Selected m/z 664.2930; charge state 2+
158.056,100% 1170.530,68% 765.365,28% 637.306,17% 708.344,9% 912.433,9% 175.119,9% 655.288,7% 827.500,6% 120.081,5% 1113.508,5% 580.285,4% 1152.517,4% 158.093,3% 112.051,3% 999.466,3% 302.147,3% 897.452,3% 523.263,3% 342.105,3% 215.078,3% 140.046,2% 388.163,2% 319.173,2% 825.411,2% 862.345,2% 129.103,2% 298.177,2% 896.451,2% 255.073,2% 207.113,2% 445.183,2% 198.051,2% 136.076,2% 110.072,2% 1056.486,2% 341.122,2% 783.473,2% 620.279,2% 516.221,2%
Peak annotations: 120.081: imm(F), 140.046: b2-H2O, 158.056: b2, 158.093: y1-NH3, 175.119: y1, 215.078: b3, 302.147: y3-NH3, 319.173: y3, 523.263: y5, 580.285: y6, 620.279: y7-NH3, 637.306: y7, 655.288: precursor-H2O²⁺, 708.344: y8, 765.365: y9, 862.345: b12, 912.433: y10, 999.466: y11, 1056.486: y12, 1113.508: y13, 1152.517: y14-H2O, 1170.530: y14
Best match: (+43.01)-GGGGGSFGAGGGFGSR
Reliability: confident
Modified residues: carbamylation on the N-terminus
Molecular formula: C54H78N20O20
Share of listed intensity explained: 88%
Protein match: Keratin, type II cytoskeletal 1 (KRT1, P04264)
Taxon: Homo sapiens

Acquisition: Taxonomy: Homo sapiens. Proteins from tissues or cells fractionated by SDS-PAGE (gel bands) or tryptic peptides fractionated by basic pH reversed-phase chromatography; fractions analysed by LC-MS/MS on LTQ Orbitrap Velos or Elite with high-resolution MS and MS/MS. The sample: clinical group: histologically normal; time: adult; material: retina; extract: SDS-PAGE gel protein fractionation; method: gel fractionation, LTQ Orbitrap Elite; fraction: 01. The peptide ions were fragmented by HCD.